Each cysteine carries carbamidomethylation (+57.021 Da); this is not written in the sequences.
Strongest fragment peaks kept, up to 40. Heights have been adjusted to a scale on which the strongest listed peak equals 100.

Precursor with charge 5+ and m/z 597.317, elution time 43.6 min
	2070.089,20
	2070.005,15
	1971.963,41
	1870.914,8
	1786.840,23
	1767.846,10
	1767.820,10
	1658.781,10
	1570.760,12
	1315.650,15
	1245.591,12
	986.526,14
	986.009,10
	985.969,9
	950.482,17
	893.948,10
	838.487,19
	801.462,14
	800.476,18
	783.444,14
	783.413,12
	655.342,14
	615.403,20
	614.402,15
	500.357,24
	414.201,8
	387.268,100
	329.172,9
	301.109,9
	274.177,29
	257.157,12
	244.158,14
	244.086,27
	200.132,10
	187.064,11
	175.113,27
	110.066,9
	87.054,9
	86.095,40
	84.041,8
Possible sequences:
- SPLDNKPFEEYLHSQ(deam)IAVIGENILVR, low, 45%
- SPLDN(deam)KPFEEYLHSQIAVIGENILVR, very low, 30%
- SPLDNKPFEEYLHSQIAVIGENILVR as its M+1 isotope, very low, 5%
Observed mass: 2981.549 Da
Ion assignments for the first candidate:
175.113: y1 +R
274.177: y2 +V
387.268: y3 +L
500.357: y4 +I
614.402: y5 +N
800.476: y7 +GE
655.342: b6
1570.760: b13
1786.840: b15 +SQ(deam)
893.948: b15++
950.482: b16++ +I
985.969: b17++ +A
2070.005: b18 +V
257.157: y2-NH3
783.444: y7-NH3
414.201: IGEN internal
86.095: immonium L/I
87.054: immonium N

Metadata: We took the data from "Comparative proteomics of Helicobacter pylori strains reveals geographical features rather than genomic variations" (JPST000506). For digestion, trypsin was used.